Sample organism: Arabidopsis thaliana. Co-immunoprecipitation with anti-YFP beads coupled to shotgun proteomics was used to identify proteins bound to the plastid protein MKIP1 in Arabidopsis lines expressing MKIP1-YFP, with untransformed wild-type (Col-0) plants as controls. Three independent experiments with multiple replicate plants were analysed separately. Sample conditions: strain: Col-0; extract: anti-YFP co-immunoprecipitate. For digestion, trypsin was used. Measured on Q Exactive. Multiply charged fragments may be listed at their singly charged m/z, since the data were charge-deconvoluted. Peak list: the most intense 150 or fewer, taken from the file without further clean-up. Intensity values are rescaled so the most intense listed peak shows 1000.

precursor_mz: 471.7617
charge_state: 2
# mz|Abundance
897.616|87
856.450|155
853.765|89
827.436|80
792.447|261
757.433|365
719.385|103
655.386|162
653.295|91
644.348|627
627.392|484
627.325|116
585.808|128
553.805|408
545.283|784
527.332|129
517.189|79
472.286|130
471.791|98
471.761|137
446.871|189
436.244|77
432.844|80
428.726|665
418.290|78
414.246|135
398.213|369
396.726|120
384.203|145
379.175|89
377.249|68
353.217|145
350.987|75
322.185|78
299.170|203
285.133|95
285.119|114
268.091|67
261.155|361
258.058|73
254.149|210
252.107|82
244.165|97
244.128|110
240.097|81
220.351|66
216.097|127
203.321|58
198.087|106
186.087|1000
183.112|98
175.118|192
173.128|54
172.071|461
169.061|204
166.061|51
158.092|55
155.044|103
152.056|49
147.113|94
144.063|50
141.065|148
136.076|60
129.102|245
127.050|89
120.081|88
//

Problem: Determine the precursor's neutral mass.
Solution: The neutral mass is 941.509 Da, from (m/z − 1.00728) × 2.

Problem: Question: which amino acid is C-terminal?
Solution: Lysine (K).

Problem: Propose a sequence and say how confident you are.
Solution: {"ANLVFHNK": "almost certain"}

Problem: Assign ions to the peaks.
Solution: y1 +K = 147.11, y2 +N = 261.16, y3 +H = 398.21, y4 +F = 545.28, y5 +V = 644.35, y6 +L = 757.43, y7++ +N = 436.24, b2 +AN = 186.09, b3 +L = 299.17, y1-H2O = 129.10, y2-NH3 = 244.13, y5-NH3 = 627.33, b2-NH3 = 169.06, a2 = 158.09, p++ = 471.76, internal VFH = 384.20, Imm-F = 120.08

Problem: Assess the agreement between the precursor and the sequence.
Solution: Error in ppm: +0.6 (calculated m/z 471.7614).

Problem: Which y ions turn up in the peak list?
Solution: y1, y2, y3, y4, y5, y6 and y7.

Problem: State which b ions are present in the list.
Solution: b2 and b3.